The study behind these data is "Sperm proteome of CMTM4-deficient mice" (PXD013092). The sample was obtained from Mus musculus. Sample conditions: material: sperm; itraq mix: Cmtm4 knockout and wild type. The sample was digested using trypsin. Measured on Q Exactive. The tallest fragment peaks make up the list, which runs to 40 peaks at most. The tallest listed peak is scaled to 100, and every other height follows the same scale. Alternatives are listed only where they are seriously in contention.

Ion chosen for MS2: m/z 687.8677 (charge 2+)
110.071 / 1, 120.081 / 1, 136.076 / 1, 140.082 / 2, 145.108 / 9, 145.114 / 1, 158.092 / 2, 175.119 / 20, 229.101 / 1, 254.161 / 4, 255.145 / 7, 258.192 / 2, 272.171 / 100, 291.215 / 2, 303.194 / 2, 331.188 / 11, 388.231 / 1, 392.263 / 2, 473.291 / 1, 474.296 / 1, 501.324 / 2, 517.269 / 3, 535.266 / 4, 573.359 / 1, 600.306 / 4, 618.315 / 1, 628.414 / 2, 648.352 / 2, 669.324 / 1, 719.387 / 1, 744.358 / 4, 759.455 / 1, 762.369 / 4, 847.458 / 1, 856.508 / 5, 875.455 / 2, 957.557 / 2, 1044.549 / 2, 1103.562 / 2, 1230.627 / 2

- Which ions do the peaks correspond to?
  175.119 [y1+] | 272.171 [y2+] | 1044.549 [y9+] | 331.188 [b1+] | 517.269 [b2+] | 618.315 [b3+] | 762.369 [b5+] | 875.455 [b6+] | 1103.562 [b8+] | 158.092 [y1-NH3+] | 254.161 [y2-H2O+] | 255.145 [y2-NH3+] | 600.306 [b3-H2O+] | 744.358 [b5-H2O+] | 303.194 [a1+] | 847.458 [a6+] | 145.108 [intact tag]

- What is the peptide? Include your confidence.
  (itraq4)-WWTSGILDPR
Estimated confidence: 99%